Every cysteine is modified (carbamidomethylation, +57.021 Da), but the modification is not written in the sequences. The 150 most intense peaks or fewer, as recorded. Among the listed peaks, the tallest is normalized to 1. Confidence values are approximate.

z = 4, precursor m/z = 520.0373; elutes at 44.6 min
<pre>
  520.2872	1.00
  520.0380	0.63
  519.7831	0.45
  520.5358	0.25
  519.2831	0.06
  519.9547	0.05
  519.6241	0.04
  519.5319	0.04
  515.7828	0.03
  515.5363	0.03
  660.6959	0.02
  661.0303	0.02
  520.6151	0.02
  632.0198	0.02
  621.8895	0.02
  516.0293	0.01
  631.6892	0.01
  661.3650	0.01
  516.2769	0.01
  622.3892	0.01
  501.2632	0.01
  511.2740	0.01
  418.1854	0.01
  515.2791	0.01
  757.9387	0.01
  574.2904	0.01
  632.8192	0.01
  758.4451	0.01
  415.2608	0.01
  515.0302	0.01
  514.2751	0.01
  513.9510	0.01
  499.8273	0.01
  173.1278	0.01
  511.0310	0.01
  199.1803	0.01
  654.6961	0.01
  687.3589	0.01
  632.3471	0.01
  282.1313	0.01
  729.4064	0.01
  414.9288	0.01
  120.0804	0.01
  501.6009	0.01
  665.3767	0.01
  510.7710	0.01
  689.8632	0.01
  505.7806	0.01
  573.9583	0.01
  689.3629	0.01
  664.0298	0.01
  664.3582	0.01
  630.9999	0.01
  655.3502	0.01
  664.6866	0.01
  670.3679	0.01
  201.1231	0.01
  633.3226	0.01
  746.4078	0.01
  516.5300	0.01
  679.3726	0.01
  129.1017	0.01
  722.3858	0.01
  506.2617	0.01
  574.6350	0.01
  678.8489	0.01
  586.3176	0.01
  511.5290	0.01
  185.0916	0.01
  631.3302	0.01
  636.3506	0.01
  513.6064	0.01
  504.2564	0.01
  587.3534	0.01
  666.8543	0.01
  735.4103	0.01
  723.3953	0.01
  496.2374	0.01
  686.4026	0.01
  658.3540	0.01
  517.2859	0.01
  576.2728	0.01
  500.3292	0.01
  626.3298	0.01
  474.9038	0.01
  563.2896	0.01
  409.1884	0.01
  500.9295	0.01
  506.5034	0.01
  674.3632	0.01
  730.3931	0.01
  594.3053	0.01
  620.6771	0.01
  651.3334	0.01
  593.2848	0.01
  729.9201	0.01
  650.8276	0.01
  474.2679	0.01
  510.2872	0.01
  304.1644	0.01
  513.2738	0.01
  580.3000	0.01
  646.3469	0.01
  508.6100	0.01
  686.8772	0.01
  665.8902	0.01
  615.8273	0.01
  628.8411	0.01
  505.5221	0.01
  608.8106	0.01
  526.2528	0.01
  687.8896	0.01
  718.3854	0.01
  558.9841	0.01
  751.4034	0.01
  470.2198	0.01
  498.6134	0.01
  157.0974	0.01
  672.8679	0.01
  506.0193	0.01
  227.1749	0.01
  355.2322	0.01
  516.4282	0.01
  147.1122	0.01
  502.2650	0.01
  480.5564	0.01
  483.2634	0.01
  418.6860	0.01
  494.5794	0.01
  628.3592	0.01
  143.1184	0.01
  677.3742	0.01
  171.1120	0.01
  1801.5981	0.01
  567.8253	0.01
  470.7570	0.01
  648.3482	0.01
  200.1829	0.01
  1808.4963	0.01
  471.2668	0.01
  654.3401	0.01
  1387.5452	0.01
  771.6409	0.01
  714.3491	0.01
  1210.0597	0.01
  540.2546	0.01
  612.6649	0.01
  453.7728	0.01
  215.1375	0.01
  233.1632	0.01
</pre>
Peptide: PSSGPHGSQPFTLAVLLRGR
Confidence: good, 90%
Competing matches: none
Precursor mass error: -1.3 ppm
Measured neutral mass: 2076.120 Da
Residues the ladder does not order: S3-H6, G7-Q9, P10-F11, T12-R20
Fragment annotation: 520.2872 precursor^4+i, 520.0380 precursor^4, 520.5358 precursor^4+2i, 515.7828 precursor-NH3^4, 515.5363 precursor-H2O^4, 660.6959 y19^3, 661.0303 y19^3+i, 632.0198 y18^3+i, 621.8895 y11^2, 516.0293 precursor-NH3^4+i, 631.6892 y18^3, 661.3650 y19^3+2i, 516.2769 precursor-NH3^4+2i, 622.3892 y11^2+i, 418.1854 b9^2, 757.9387 y14^2, 758.4451 y14^2+i, 415.2608 y11^3+i, 499.8273 y9^2, 282.1313 b6^2, 414.9288 y11^3, 120.0804 immonium F, 516.5300 precursor-NH3^4+3i, 185.0916 b2, 500.3292 y9^2+i, 409.1884 b9-H2O^2, 157.0974 a2, 418.6860 b9^2+i, 540.2546 b11^2

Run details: Recorded for this sample: run type: standard. Tandem mass spectra were obtained by HCD. Material: synthetic peptides.